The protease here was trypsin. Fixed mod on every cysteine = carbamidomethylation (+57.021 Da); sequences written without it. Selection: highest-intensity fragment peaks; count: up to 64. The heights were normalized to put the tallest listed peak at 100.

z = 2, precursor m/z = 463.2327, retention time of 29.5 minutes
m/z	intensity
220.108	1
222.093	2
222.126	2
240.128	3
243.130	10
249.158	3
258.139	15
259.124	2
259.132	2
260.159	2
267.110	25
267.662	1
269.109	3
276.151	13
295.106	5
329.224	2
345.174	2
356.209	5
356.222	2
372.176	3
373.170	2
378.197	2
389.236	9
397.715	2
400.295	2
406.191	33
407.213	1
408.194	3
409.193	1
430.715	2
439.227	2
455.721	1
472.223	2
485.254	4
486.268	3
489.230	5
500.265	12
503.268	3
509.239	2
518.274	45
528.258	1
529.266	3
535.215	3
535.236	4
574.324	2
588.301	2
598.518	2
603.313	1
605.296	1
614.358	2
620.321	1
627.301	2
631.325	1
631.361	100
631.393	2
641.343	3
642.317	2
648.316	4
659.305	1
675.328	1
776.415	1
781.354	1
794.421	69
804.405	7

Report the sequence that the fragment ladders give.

Precursor at m/z 463.2327 and 2+, hence neutral mass 924.451 Da.

For the y series, read from the C-terminus and start from water plus a proton (19.018):
y2 276.151: +257.133 = a gap (could be A + W, or E + K, or R + T, in either order)
y3 389.236: +113.085 = L/I
y4 518.274: +129.038 = E
y5 631.361: +113.087 = L/I
y6 794.421: +163.060 = Y
The gap from the last y ion to the whole peptide (MH+) is 131.04, which corresponds to M

b series from the N-terminal end, starting value H+ (1.007):
b2 295.106: +294.099 = a gap (could be F + M(+15.99), or M + Y, in either order)
b3 408.194: +113.088 = L/I

That gives MYLEL[257.133 Da]; these steps do not settle the rest. L = Leu or Ile.

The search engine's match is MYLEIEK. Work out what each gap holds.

- EK: calculated 257.138, observed 257.133
Its calculated mass is 924.463 Da, and the precursor gives 924.451.

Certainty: 0.98
Peak identities: 276.151 y(2), 389.236 y(3), 518.274 y(4), 631.361 y(5), 794.421 y(6), 397.715 y(6)++, 295.106 b(2), 408.194 b(3), 258.139 y(2)-H2O, 259.132 y(2)-NH3, 500.265 y(4)-H2O, 776.415 y(6)-H2O, 267.110 a(2), 243.130 int. LE, 372.176 int. EIE, 406.191 int. YLE, 485.254 int. LEIE